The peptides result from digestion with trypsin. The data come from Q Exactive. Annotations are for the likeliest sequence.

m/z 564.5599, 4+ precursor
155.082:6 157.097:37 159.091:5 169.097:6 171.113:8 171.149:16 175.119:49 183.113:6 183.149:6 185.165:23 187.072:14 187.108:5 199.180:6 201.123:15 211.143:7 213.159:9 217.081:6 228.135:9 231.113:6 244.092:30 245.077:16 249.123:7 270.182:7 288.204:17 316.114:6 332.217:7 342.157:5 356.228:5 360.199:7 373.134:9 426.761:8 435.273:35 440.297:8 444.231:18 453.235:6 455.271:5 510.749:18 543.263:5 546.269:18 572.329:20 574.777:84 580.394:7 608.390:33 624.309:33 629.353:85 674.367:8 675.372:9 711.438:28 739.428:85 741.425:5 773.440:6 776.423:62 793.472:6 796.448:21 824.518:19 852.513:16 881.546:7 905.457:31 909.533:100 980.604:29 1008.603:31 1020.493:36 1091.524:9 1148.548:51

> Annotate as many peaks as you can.
909.53 -> b9 | 739.43 -> b7 | 629.35 -> y5 | 574.78 -> y10++ | 776.42 -> y6 | 1148.55 -> y10 | 175.12 -> y1 | 157.10 -> internal-GV | 1020.49 -> y8 | 435.27 -> y3 | 624.31 -> y11++ | 608.39 -> b6 | 905.46 -> y7 | 1008.60 -> b10 | 244.09 -> internal-GAD | 980.60 -> a10 | 711.44 -> a7 | 572.33 -> y4 | 824.52 -> a8 | 510.75 -> y8++ | 444.23 -> y7-H2O++ | 546.27 -> y9++ | 288.20 -> y2 | 245.08 -> internal-DE | 852.51 -> b8 | 187.07 -> internal-AD | 228.14 -> internal-VGA | 373.13 -> internal-GADE | 1091.52 -> y9 | 440.30 -> b4 | 426.76 -> b8++ | 171.11 -> b2 | 881.55 -> a9 | 270.18 -> internal-LGV | 580.39 -> a6 | 169.10 -> internal-PA | 217.08 -> internal-DE-CO | 453.24 -> y7++ | 316.11 -> internal-ADE | 455.27 -> b9++ | 342.16 -> internal-FGH

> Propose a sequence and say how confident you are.
LGLRPAMLGVVGADEFGHFLR
Posterior probability: 0.99

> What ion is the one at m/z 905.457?
m/z 905.457 is y7: the last 7 residues (EFGHFLR), charge 1+.